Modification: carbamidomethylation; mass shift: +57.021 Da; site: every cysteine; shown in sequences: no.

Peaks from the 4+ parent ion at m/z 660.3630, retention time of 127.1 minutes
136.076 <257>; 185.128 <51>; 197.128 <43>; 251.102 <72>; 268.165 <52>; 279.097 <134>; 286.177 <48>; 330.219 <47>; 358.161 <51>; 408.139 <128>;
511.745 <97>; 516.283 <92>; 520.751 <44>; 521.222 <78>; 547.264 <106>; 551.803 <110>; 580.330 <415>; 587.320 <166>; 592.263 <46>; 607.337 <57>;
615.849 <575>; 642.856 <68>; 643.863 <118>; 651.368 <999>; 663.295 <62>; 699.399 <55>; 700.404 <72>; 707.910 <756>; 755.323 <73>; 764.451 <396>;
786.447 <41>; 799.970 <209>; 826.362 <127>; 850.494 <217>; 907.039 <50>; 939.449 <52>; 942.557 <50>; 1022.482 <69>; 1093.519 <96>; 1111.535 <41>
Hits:
1. YDELYAALTALLAAGSQLDTVRRK	very strong
Chemical formula: C117H192N32O37 | Monoisotopic mass: 2637.4126 Da | Mass error: +3.9 ppm | Measured neutral mass: 2637.423 Da
Annotation: 136.08: immonium Y, 185.13: int AL, 251.10: a2, 268.17: int ALT-H2O, 279.10: b2, 286.18: int ALT, 330.22: y5 2+, 358.16: int DEL, 408.14: b3, 521.22: b4, 580.33: y10 2+, 607.34: y11-NH3 2+, 615.85: y11 2+, 642.86: y12-NH3 2+, 651.37: y12 2+, 699.40: y13-NH3 2+, 707.91: y13 2+, 755.32: b6, 764.45: y14 2+, 799.97: y15 2+, 826.36: b7, 850.49: y16 2+, 907.04: y17 2+, 939.45: b8, 942.56: y18 2+, 1022.48: b9-H2O, 1093.52: b10-H2O, 1111.54: b10

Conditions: The protease used was trypsin. Acquisition: HCD on Orbitrap Exploris 480.